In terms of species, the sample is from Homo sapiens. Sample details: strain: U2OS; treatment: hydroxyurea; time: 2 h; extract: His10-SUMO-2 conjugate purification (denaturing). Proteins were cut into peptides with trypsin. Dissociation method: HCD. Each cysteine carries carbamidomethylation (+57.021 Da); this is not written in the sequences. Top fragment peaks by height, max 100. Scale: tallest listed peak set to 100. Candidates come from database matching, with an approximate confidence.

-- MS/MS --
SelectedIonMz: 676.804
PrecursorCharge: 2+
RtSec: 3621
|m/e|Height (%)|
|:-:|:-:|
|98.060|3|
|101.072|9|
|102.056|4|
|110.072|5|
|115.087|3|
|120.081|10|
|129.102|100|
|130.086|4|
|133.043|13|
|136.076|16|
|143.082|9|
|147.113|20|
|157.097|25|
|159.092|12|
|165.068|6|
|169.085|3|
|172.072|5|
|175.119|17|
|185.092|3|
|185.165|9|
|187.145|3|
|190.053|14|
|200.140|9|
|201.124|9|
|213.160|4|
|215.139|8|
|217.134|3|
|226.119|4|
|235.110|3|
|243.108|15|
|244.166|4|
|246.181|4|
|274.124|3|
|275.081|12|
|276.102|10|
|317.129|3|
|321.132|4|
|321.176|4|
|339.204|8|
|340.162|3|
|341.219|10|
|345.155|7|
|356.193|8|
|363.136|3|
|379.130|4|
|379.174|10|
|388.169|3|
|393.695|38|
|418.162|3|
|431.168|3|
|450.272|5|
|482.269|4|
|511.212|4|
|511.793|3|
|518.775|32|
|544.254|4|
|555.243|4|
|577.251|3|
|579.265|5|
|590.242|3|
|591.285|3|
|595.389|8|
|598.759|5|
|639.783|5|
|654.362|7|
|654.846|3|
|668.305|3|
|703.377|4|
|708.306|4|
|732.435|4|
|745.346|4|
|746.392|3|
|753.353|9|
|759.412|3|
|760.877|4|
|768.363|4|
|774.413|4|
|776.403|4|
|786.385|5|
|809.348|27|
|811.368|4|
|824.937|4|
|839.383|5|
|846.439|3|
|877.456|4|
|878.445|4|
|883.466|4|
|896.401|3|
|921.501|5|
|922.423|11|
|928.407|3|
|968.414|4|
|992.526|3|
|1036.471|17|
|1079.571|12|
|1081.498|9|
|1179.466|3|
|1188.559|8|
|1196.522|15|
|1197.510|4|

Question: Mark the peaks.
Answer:
mz,ion
147.113,y(1)
321.176,y(3)
579.265,y(5)
708.306,y(6)
809.348,y(7)
922.423,y(8)
1036.471,y(9)
1196.522,y(10)
598.759,y(10)^2
157.097,b(1)
317.129,b(2)
431.168,b(3)
544.254,b(4)
130.086,y(1)-17
1179.466,y(10)-17
590.242,y(10)-17^2
129.102,a(1)
102.056,E immonium
133.043,C(cam) immonium

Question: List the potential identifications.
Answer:
1. [Carbamyl]-ICNLTEEESSK [99%]

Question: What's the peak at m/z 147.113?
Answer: m/z 147.113 = y(1); the last residue (K), charge 1+.

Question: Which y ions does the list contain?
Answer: y1, y3, y5, y6, y7, y8, y9 and y10.

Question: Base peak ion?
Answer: It is a(1) at m/z 129.102: the first residue (I), charge 1+, minus CO.

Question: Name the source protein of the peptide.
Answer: Ubiquitin carboxyl-terminal hydrolase 34 (USP34, Q70CQ2), residues 131 to 141.